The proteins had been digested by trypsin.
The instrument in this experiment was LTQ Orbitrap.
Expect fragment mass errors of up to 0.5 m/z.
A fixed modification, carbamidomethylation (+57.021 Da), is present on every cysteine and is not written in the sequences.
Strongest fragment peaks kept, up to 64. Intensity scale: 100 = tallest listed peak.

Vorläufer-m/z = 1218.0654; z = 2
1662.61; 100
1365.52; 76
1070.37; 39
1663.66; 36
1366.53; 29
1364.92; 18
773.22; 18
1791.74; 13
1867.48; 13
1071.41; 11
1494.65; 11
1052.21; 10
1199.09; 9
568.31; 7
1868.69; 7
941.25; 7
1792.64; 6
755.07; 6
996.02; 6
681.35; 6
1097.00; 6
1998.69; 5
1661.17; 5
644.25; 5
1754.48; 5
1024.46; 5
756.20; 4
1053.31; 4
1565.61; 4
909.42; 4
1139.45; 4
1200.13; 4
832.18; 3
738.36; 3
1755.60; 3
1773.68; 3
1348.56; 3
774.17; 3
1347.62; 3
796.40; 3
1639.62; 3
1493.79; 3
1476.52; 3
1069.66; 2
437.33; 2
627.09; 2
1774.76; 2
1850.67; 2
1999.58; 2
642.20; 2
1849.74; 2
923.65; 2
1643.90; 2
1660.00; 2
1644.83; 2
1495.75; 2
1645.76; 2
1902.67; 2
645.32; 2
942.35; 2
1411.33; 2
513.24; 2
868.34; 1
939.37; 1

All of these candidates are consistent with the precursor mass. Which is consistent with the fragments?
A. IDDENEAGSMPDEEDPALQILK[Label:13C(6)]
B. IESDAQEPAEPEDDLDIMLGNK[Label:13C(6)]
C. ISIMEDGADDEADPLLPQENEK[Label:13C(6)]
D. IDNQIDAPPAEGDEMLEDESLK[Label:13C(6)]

B - IESDAQEPAEPEDDLDIMLGNK[Label:13C(6)]. Tally of matched b and y ions: 1 for A, 25 for B, 1 for C and 0 for D.

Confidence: near certain, 99%
Ion assignments:
y4: 437.33
y5: 568.31
b6-NH3: 627.09
b6: 644.25
b6 isotope: 645.32
y6: 681.35
b7-H2O: 755.07
b7: 773.22
b7 isotope: 774.17
y7: 796.40
y8: 909.42
b9: 941.25
b9 isotope: 942.35
y18++: 996.02
y9: 1024.46
b10-H2O: 1052.21
b10: 1070.37
b10 isotope: 1071.41
y20++: 1097.00
y10: 1139.45
y12-H2O: 1347.62
y12-NH3: 1348.56
y12: 1365.52
y12 isotope: 1366.53
y13-H2O: 1476.52
y13: 1494.65
y13 isotope: 1495.75
y14: 1565.61
b15: 1639.62
y15: 1662.61
y15 isotope: 1663.66
b16: 1754.48
b16 isotope: 1755.60
y16-H2O: 1773.68
y16: 1791.74
y16 isotope: 1792.64
b17-H2O: 1849.74
b17: 1867.48
b18: 1998.69
b18 isotope: 1999.58